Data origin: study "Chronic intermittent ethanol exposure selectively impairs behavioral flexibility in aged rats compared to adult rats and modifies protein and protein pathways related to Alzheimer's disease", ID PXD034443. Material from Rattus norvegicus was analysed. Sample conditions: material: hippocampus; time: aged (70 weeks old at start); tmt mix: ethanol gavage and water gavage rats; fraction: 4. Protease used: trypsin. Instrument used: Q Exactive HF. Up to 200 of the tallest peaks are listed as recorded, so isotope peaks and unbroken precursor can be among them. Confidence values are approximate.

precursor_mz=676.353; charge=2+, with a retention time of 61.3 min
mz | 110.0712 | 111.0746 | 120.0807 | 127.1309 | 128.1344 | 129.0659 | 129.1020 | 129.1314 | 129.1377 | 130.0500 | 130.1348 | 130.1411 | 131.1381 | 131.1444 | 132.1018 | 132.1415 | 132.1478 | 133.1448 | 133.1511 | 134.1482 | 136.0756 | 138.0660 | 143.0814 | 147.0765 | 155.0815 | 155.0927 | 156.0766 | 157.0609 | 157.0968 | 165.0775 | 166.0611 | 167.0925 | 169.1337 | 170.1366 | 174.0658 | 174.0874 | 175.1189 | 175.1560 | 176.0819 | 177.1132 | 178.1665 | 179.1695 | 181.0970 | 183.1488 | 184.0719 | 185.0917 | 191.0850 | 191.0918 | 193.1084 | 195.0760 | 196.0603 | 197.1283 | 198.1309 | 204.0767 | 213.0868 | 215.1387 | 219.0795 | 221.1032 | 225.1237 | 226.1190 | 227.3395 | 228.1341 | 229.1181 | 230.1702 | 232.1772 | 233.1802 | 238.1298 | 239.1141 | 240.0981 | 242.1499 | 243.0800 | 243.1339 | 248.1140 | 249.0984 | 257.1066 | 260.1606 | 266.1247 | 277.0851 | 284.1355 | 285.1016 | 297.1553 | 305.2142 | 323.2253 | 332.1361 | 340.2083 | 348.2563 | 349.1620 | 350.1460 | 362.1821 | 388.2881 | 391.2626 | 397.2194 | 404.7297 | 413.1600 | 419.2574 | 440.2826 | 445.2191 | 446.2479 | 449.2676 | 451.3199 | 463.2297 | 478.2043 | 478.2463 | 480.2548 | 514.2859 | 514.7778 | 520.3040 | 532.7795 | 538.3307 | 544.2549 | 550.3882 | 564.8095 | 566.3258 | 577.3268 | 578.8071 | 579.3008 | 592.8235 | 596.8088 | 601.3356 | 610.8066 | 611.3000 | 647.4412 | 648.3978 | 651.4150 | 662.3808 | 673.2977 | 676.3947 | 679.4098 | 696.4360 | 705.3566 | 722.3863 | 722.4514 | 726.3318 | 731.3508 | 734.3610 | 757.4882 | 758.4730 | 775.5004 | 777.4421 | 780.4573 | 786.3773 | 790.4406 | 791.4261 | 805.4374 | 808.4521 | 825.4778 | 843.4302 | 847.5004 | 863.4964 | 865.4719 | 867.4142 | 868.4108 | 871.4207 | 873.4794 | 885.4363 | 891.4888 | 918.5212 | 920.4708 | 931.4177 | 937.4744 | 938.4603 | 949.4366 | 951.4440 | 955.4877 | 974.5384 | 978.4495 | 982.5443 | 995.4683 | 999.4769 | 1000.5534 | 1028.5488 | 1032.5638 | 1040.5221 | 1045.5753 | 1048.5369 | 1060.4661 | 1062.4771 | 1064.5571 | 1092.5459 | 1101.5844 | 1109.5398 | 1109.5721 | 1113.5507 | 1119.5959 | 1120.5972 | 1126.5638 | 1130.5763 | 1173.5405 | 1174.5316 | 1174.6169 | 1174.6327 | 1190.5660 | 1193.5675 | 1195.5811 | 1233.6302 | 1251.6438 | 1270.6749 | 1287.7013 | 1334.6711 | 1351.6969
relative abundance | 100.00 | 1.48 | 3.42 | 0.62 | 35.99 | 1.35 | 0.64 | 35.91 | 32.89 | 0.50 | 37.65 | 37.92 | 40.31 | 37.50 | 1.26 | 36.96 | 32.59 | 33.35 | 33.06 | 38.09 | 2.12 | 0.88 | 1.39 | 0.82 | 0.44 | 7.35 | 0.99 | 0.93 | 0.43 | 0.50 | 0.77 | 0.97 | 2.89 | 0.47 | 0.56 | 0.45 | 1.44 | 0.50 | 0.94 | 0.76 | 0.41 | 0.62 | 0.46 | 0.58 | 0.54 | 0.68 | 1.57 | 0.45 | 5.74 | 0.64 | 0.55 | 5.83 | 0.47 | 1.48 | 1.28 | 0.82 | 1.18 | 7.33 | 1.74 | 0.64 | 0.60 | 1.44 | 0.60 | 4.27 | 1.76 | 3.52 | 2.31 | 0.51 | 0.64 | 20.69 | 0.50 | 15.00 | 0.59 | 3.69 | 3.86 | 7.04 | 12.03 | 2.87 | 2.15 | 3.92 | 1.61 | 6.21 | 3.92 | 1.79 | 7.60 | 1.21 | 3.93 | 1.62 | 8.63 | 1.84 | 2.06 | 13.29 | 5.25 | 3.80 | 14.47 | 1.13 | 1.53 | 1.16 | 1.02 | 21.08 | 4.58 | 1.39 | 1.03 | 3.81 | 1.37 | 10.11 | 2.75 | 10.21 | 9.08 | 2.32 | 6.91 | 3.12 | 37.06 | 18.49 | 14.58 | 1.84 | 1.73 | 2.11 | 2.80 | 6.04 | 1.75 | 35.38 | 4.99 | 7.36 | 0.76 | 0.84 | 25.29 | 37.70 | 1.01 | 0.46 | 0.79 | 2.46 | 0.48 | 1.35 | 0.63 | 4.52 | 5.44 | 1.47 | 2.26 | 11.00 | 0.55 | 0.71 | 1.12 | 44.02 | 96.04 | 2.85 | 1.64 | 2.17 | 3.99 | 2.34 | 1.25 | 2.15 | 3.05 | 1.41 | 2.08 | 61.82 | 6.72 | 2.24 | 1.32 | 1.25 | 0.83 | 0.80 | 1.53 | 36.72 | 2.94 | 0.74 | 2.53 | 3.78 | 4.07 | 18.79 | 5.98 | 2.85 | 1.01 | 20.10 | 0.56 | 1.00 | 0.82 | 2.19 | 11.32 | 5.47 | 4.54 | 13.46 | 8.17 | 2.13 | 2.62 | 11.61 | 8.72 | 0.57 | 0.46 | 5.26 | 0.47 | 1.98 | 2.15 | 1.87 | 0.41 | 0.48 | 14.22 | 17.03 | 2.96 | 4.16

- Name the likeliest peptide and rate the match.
  [TMTpro]-NFLEM[Oxidation]HQL (confident)

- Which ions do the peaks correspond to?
  m/z 110.0712: imm(H)
m/z 111.0746: imm(H) isotope
m/z 120.0807: imm(F)
m/z 127.1309: tag reporter
m/z 128.1344: tag reporter
m/z 129.1314: tag reporter
m/z 129.1377: tag reporter
m/z 130.1348: tag reporter
m/z 130.1411: tag reporter
m/z 131.1381: tag reporter
m/z 131.1444: tag reporter
m/z 132.1415: tag reporter
m/z 132.1478: tag reporter
m/z 133.1448: tag reporter
m/z 133.1511: tag reporter
m/z 134.1482: tag reporter
m/z 242.1499: y2-H2O
m/z 243.1339: y2-NH3
m/z 260.1606: y2
m/z 305.2142: cleaved tag
m/z 391.2626: a1
m/z 397.2194: y3
m/z 413.1600: internal M[Oxidation]HQ
m/z 419.2574: b1
m/z 480.2548: y4-CH4SO
m/z 538.3307: a2
m/z 544.2549: y4
m/z 566.3258: b2
m/z 610.8066: b7++
m/z 651.4150: a3
m/z 662.3808: b3-NH3
m/z 673.2977: y5
m/z 679.4098: b3
m/z 722.3863: y6-CH4SO
m/z 780.4573: a4
m/z 786.3773: y6
m/z 790.4406: b4-H2O
m/z 791.4261: b4-NH3
m/z 808.4521: b4
m/z 891.4888: b5-CH4SO
m/z 937.4744: b5-H2O
m/z 938.4603: b5-NH3
m/z 955.4877: b5
m/z 1028.5488: b6-CH4SO
m/z 1064.5571: a6
m/z 1092.5459: b6
m/z 1351.6969: precursor

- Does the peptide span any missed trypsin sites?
  Count: 0.

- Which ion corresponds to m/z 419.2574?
  That peak, m/z 419.2574, is b1: the first residue (N), charge 1+.

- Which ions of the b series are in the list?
  b1, b2, b3, b4, b5, b6 and b7.

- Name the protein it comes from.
  Phosphoserine aminotransferase (Psat1, A0A0G2KAC0), residues 363 to 370 (shared; other genes: 2).